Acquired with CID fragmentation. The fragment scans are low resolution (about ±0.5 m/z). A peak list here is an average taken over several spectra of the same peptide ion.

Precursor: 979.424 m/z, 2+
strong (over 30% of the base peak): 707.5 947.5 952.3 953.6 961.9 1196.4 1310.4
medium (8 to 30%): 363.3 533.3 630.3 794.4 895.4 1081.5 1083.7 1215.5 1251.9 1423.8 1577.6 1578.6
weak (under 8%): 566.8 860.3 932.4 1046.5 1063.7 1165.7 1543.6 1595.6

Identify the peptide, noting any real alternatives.
SNEGM[+15.9949]LNDEGTSSSGLSTR
Confidence in the match: 0.99

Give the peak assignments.
363.3: y3, 533.3: y5, 630.3: b6-H2O, 707.5: y7, 794.4: y8, 860.3: b8-NH3, 895.4: y9, 952.3: y10, 1046.5: b10-NH3, 1081.5: y11, 1196.4: y12, 1310.4: y13, 1423.8: y14, 1577.6: b16-H2O, 1595.6: b16

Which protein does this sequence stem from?
Uncharacterized protein C1685.04 (SPBC1685.04, O74324), residues 15 to 33.